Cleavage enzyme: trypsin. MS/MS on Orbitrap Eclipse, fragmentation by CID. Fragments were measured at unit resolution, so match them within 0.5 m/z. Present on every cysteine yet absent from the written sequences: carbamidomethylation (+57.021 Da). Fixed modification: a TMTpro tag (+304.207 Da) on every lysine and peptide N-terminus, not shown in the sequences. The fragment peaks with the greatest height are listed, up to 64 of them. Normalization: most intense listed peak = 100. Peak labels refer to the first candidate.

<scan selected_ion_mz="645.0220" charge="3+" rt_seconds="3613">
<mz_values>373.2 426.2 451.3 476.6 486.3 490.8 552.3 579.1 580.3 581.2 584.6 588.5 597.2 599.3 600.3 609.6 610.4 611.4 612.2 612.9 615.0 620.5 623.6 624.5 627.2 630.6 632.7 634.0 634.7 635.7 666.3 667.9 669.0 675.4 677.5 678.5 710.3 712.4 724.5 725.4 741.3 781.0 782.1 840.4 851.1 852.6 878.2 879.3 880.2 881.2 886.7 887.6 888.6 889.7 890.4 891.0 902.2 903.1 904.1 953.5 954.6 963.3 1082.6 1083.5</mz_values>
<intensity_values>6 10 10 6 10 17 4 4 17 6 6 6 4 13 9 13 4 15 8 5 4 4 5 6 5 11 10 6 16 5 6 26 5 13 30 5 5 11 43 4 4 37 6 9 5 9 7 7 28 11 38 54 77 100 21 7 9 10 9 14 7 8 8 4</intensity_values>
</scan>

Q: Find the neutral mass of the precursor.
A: It comes to 1932.044 Da, via (m/z − 1.00728) × 3.

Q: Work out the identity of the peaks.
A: y3 at 373.2, y4 at 486.3, y6 at 712.4, y7 at 840.4, y8 at 953.5, y9 at 1082.6, y11 2+ at 677.5, b2 at 580.3, b4 2+ at 426.2, b5 2+ at 490.8, b7 2+ at 611.4, b8 2+ at 667.9, b9 2+ at 724.5, b10 2+ at 781.0, b12 2+ at 880.2, b5-NH3 at 963.3, a2 at 552.3, y5 or y10 2+ at 599.3, b2 M+1 at 581.2, y8 M+1 at 954.6, y9 M+1 at 1083.5

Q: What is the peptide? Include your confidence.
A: CDRDEIQLILPTR
Certainty: 99%

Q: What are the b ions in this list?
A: b2, b4, b5, b7, b8, b9, b10 and b12.

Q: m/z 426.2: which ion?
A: m/z 426.2: b4 2+, the first 4 residues (CDRD), charge 2+.

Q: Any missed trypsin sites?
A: The number of missed sites is 1: after R3.

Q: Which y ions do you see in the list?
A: y3, y4, y6, y7, y8, y9 and y11.